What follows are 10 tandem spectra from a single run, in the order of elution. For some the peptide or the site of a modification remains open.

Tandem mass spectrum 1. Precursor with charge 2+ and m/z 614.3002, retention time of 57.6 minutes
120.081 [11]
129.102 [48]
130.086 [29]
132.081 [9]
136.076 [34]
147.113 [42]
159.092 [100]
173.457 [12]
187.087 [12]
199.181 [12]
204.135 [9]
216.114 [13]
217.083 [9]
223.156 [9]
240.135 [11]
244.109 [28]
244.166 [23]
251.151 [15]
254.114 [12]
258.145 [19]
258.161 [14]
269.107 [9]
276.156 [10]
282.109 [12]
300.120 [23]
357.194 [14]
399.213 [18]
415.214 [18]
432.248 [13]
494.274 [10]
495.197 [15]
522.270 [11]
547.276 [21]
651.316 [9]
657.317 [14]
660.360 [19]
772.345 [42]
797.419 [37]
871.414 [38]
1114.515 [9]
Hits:
1. LGWVN(deam)NQHMK [0.95]
Intensity explained: 46%
What each peak is: y(1) = 147.113; y(3) = 415.214; y(5) = 657.317; y(6) = 772.345; y(7) = 871.414; y(9) = 1114.515; b(3) = 357.194; y(1)-H2O = 129.102; y(1)-NH3 = 130.086; int N(deam)NQH = 495.197; W immonium = 159.092

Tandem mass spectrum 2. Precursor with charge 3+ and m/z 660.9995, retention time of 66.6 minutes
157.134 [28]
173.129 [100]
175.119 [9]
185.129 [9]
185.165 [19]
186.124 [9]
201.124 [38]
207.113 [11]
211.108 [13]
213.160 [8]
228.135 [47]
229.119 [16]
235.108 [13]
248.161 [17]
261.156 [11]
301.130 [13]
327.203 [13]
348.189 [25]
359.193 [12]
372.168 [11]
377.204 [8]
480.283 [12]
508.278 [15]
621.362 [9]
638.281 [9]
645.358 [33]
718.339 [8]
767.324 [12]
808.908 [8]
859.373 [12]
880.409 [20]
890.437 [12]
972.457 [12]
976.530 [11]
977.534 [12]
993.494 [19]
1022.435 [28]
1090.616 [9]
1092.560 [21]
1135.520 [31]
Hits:
1. SIYAVENRC(cam)EIPTVSNK with an M+1 precursor [0.85]
Intensity explained: 31%
What each peak is: y(2) = 261.156; y(3) = 348.189; y(6) = 645.358; y(14)++ = 808.908; y(15)++ = 890.437; b(2) = 201.124; a(2) = 173.129

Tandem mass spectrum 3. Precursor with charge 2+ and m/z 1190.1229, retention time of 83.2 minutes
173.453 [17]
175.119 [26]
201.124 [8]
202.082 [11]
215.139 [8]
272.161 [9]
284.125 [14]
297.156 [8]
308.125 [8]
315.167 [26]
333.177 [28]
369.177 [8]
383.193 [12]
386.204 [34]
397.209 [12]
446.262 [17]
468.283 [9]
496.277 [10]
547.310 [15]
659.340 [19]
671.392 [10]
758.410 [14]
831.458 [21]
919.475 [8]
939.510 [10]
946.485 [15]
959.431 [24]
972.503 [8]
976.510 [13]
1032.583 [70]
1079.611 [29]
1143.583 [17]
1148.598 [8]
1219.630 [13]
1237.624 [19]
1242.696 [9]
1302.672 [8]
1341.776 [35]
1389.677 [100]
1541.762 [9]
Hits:
1. NSIAIYGKDTAATLNGNLNIGEK with an M+2 precursor [0.45]
2. NSIAIYGKDTAATLN(deam)GNLNIGEK with an M+1 precursor [0.10]
Deamidation and a 13C precursor both add about 1 Da.
What each peak is under the best match: y(3) = 333.177; y(4) = 446.262; b(2) = 202.082; b(3) = 315.167; b(4) = 386.204; b(3)-H2O = 297.156; b(4)-NH3 = 369.177

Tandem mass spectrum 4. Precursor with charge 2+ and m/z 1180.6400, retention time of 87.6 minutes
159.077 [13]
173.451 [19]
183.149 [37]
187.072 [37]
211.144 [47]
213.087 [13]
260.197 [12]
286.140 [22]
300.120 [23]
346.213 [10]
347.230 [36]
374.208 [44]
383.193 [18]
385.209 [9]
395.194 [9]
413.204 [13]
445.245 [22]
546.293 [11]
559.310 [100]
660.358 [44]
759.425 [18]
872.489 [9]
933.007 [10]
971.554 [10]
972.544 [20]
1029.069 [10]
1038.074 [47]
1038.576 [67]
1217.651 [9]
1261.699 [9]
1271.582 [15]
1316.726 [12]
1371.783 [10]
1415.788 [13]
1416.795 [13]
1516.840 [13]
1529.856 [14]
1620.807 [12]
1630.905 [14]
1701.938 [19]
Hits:
1. DAVPLYATGTGSK(me)INVVTPDSLK [0.85]
Intensity explained: 81%
What each peak is: y(2) = 260.197; y(3) = 347.230; y(5) = 559.310; y(6) = 660.358; y(7) = 759.425; y(9) = 972.544; y(13) = 1371.783; y(15) = 1529.856; y(16) = 1630.905; y(17) = 1701.938; y(18)++ = 933.007; y(20)++ = 1038.074; b(2) = 187.072; b(3) = 286.140; b(4) = 383.193; y(20)-H2O++ = 1029.069; a(2) = 159.077; int PL-CO = 183.149; int PL = 211.144; int PD = 213.087; int PDS = 300.120; int PLY = 374.208; int VTPD = 413.204; int PLYA = 445.245; int PLYAT = 546.293; y(20)++ 13C = 1038.576

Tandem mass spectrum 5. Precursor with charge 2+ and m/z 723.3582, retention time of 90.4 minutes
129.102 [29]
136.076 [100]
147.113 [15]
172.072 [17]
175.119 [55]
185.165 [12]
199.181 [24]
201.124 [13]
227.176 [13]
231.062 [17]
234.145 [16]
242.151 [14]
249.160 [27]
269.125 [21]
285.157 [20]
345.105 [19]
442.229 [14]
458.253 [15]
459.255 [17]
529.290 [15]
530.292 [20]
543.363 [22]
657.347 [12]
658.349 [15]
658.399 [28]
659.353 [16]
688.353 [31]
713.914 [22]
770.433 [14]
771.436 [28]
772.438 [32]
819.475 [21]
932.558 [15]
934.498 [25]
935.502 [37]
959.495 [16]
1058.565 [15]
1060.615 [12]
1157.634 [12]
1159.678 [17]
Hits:
1. YLGNYFPLEDSK [0.40]
What each peak is: y(1) = 147.113; y(2) = 234.145; y(6) = 688.353; y(1)-H2O = 129.102; a(2) = 249.160; int LGN = 285.157; Y immonium = 136.076

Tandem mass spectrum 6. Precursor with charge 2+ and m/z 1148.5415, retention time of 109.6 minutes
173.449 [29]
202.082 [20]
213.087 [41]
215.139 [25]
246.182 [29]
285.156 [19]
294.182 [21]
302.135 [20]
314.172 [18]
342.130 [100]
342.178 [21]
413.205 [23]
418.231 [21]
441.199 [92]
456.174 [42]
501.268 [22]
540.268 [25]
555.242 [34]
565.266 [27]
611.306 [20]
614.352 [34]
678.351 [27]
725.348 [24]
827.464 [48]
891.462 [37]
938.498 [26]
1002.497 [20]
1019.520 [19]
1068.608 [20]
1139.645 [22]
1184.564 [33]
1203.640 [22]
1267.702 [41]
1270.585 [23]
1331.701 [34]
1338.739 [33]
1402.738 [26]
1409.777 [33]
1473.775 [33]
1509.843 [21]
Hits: unassigned

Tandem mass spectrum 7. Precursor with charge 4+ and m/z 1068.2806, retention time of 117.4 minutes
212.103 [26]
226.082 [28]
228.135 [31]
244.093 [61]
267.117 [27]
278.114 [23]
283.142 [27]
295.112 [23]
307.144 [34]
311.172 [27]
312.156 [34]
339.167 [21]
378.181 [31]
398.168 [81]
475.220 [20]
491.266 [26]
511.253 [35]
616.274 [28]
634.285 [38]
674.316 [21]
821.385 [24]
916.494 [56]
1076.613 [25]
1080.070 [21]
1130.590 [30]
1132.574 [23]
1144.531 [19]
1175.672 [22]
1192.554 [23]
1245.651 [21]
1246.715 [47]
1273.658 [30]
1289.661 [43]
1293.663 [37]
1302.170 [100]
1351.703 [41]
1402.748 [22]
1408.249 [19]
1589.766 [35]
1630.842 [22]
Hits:
1. ENINYPNADIYFLVGGTQTNTTVISHSLRPYEAVIAC(cam)K with an M+1 precursor [0.55]
2. ENINYPN(deam)ADIYFLVGGTQTNTTVISHSLRPYEAVIAC(cam)K [0.35]
Deamidation and a 13C precursor both add about 1 Da.
What each peak is under the best match: y(2) = 307.144; y(3) = 378.181; y(4) = 491.266; y(14) = 1630.842; y(19)++ = 1080.070; y(20)++ = 1130.590; y(23)++ = 1273.658; y(24)++ = 1302.170; y(25)++ = 1351.703; y(26)++ = 1408.249; b(2) = 244.093; b(5) = 634.285; b(10) = 1144.531; y(24)-NH3++ = 1293.663; b(2)-H2O = 226.082; b(3)-H2O = 339.167; b(5)-H2O = 616.274; int PN = 212.103; int NI = 228.135; int NY = 278.114; int PNA = 283.142; int PNAD = 398.168; int PNADI = 511.253; int PNADIY = 674.316

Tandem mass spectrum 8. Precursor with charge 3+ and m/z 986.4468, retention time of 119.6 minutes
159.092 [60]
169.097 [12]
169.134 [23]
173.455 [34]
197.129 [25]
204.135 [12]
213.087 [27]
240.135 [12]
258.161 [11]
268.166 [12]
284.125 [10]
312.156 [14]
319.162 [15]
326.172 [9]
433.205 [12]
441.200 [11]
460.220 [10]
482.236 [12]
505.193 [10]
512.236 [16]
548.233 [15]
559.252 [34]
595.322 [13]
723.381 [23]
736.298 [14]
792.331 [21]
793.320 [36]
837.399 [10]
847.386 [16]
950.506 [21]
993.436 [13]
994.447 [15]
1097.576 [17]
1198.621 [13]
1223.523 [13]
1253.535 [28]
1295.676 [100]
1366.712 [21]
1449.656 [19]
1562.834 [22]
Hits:
1. TPEYDQLFSGDPVWVTESIGGMN(deam)NDGK [0.85]
2. TPEYDQLFSGDPVWVTESIGGMNN(deam)DGK [0.05]
The peaks do not settle the modification site.
Intensity explained: 36%
What each peak is under the best match: y(2) = 204.135; y(3) = 319.162; y(4) = 433.205; y(5) = 548.233; y(7) = 736.298; y(8) = 793.320; y(10) = 993.436; y(12) = 1223.523; b(7) = 847.386; b(8) = 994.447; b(11) = 1253.535; b(13) = 1449.656; int DPV = 312.156; int PEYD = 505.193; W immonium = 159.092

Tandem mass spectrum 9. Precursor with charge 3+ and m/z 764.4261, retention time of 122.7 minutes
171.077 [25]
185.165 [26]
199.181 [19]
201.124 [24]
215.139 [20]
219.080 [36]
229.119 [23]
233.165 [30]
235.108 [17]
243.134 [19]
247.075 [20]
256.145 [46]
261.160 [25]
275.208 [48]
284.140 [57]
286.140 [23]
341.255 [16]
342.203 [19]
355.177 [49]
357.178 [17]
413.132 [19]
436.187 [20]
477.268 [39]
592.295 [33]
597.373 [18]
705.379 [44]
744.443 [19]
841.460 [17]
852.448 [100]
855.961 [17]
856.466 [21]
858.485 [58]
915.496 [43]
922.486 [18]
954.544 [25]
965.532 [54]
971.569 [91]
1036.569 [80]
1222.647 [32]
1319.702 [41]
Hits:
1. KLVQQFNLPWAIFLDSDKK with an M+1 precursor [0.99]
Intensity explained: 72%
What each peak is: y(2) = 275.208; y(4) = 477.268; y(5) = 592.295; y(6) = 705.379; y(7) = 852.448; y(8) = 965.532; y(9) = 1036.569; y(10) = 1222.647; y(11) = 1319.702; b(3) = 341.255; b(5) = 597.373; b(6) = 744.443; b(7) = 858.485; b(8) = 971.569; b(7)-NH3 = 841.460; b(8)-NH3 = 954.544; int LD-CO = 201.124; int LD = 229.119; int IF-CO = 233.165; int PW-CO = 256.145; int IF = 261.160; int PW = 284.140; int PWA = 355.177

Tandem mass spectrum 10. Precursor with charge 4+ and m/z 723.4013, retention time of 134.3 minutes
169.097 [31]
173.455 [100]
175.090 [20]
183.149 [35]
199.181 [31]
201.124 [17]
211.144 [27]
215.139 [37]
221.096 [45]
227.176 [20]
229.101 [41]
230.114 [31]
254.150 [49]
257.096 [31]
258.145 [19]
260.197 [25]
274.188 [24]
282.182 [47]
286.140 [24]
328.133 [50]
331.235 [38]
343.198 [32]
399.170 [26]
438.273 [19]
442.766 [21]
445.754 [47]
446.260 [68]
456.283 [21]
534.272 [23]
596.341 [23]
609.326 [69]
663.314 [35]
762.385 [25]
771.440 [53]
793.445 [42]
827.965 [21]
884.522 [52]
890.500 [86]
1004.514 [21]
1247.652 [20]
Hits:
1. GTITQIISAVVDVAFKDELPAIYN(deam)ALK [0.90]
Intensity explained: 42%
What each peak is: y(2) = 260.197; y(3) = 331.235; y(4) = 446.260; y(5) = 609.326; y(7) = 793.445; y(8) = 890.500; y(8)++ = 445.754; y(11) = 1247.652; b(3)-H2O = 254.150; b(6)-H2O = 596.341; int SAV = 258.145; int LPA = 282.182; int DVA = 286.140; int ITQ = 343.198; int ITQI = 456.283

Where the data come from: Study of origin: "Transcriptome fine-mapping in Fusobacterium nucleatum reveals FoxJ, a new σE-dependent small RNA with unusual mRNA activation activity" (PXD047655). Organism: Fusobacterium nucleatum subsp. nucleatum ATCC 23726. Conditions of this sample: strain: ATCC 23726; material: cells; genome: NZ_CP028109.1. The protease here was trypsin. The peptide ions were fragmented by HCD; the mass spectrometer was Orbitrap Fusion.